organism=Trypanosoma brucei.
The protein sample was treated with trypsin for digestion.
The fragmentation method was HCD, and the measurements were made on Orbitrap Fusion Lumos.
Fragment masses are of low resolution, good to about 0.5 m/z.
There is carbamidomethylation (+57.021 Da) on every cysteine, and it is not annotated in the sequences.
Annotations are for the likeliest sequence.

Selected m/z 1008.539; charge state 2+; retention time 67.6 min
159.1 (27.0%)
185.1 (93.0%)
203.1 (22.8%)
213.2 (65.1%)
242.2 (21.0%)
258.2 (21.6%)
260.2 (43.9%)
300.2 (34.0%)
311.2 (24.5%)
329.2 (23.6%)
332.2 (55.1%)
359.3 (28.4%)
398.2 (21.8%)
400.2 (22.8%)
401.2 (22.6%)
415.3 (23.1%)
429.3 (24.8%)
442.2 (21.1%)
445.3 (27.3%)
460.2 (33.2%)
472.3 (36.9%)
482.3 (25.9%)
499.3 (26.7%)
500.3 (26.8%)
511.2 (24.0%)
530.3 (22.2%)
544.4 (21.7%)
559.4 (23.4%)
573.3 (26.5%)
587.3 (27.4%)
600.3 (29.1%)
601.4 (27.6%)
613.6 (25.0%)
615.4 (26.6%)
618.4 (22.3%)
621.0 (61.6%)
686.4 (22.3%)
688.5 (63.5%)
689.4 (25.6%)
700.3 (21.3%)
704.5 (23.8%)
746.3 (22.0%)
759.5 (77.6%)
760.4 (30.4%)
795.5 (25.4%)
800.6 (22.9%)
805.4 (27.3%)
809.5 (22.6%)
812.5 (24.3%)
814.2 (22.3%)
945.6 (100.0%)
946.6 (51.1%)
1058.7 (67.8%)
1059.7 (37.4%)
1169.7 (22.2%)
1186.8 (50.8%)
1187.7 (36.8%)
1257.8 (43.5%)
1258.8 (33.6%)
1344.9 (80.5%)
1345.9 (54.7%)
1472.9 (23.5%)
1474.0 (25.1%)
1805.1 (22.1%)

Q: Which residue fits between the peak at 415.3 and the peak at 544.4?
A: A gap of 129.1 fits glutamate (E), residue mass 129.0.

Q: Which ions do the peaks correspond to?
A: {"260.2": "y2 +LK", "359.3": "y3 +V", "472.3": "y4 +L", "688.5": "y6 +SE", "759.5": "y7 +A", "945.6": "y8 +W", "1058.7": "y9 +L", "1186.8": "y10 +Q", "1257.8": "y11 +A", "1344.9": "y12 +S", "1472.9": "y13 +Q", "213.2": "b2 +LV", "300.2": "b3 +S", "415.3": "b4 +D", "544.4": "b5 +E", "242.2": "y2-H2O", "1169.7": "y10-NH3", "398.2": "b4-NH3", "812.5": "b8-H2O", "185.1": "a2", "159.1": "Imm-W", "689.4": "y6 isotope", "760.4": "y7 isotope", "946.6": "y8 isotope", "1059.7": "y9 isotope", "1187.7": "y10 isotope", "1258.8": "y11 isotope", "1345.9": "y12 isotope", "1474.0": "y13 isotope"}

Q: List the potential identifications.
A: LVSDEQSAQLWASELVLK
Match confidence: very strong